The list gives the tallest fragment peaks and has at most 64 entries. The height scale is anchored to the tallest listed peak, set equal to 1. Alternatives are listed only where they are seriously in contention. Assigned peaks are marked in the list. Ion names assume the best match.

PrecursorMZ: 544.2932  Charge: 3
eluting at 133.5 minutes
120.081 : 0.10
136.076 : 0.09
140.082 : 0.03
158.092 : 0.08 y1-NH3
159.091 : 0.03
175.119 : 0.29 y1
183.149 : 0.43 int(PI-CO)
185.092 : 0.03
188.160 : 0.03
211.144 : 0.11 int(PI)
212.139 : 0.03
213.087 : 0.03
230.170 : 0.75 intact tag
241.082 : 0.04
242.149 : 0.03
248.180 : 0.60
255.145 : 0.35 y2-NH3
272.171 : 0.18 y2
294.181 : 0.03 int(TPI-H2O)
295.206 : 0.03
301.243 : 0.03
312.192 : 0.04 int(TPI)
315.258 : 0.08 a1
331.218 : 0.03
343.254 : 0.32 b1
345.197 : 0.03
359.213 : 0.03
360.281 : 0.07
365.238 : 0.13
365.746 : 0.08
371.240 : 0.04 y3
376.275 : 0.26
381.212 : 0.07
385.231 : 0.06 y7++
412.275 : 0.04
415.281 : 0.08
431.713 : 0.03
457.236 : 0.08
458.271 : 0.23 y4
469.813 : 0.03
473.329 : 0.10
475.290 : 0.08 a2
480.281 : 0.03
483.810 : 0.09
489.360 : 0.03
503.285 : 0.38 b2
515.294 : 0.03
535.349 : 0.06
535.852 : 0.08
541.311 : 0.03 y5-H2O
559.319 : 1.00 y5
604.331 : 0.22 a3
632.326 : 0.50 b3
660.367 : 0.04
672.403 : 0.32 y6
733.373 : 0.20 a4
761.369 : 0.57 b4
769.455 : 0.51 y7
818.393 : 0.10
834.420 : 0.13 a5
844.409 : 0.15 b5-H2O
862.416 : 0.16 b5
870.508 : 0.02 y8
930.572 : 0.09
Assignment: [TMT6plex]-LC[Carbamidomethyl]EETPITSVPR (confidence 0.99)
Calculated mass: 1629.8599 Da; Error: -1.3 ppm; Share of listed intensity explained: 73%; Bonds covered: 11 of 11; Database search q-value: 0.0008; Protein's organism: Homo sapiens; Neutral mass: 1629.858 Da

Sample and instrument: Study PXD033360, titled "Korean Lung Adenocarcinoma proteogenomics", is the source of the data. The sample was obtained from Homo sapiens. Experimental condition: material: lung tissue; clinical group: never-smoker lung adenocarcinoma without EGFR or ALK alteration; extract: tryptic peptides, high-pH reversed-phase fraction, global proteome; fraction: 7. The digestion used trypsin. Instrument: Q Exactive, HCD.